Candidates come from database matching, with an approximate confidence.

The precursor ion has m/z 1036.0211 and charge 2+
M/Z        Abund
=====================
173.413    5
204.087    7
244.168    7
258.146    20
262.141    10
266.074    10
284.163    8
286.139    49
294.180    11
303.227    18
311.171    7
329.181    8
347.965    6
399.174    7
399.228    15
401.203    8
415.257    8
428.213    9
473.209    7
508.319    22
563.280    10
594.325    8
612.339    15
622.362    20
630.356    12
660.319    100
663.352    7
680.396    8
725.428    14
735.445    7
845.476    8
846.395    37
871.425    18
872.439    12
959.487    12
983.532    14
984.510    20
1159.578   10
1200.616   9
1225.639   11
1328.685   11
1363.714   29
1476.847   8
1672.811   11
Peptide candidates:
1. (cam)-VELSEQQLQLWPSDVDK (likely, 70%)
2. anything else (unlikely, 30%)
Identified fragments:
m/z 258.146: a2
m/z 262.141: y2
m/z 286.139: b2
m/z 399.228: b3
m/z 660.319: y6
m/z 846.395: y7
m/z 871.425: b7
m/z 959.487: y8
m/z 984.510: b8
m/z 1200.616: y10
m/z 1225.639: b10
m/z 1328.685: y11
m/z 1672.811: y14

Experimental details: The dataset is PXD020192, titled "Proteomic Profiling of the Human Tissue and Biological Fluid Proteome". Sample origin: Homo sapiens. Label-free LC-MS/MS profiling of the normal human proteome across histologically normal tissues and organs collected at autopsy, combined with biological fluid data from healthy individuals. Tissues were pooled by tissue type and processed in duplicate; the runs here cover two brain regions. Enzyme used for proteolysis: trypsin. The fragmentation method was HCD, and the measurements were made on Q Exactive HF.